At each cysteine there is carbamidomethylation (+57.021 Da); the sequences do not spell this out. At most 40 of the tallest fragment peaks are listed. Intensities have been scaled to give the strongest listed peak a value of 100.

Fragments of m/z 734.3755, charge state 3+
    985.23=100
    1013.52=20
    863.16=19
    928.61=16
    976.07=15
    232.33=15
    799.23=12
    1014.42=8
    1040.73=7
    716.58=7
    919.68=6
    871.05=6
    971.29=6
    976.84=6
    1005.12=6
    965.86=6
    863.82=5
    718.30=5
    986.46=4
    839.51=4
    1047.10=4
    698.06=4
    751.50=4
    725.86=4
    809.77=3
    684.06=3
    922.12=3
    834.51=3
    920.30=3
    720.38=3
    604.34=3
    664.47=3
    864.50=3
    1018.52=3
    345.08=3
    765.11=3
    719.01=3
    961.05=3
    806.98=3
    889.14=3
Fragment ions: 232.33 y2 +GR; 604.34 y5 +QML; 751.50 y6 +F; 719.01 y13++; 799.23 b15++; 863.82 b16++ +Q; 985.23 b18++ +ML
Assignment: NIHTGEILSVGEEAFQMLGR (90%)
Mods: none
Calculated monoisotopic mass: 2200.0947 Da
Error: +4.5 ppm
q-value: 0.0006
Protein's organism: Trichococcus patagoniensis
Precursor neutral mass: 2200.105 Da

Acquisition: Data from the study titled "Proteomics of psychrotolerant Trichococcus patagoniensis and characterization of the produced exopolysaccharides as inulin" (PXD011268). This sample is of Trichococcus patagoniensis origin. Sample details: strain: DSM 18806T; material: cells; treatment: growth at 0 °C; extract: French press lysate, in-gel tryptic digest; fraction: gel slice c. Proteolysis was carried out with trypsin. Fragmentation was carried out by CID, with LTQ Orbitrap as the instrument. MS2 resolution: low (0.5 m/z tolerance).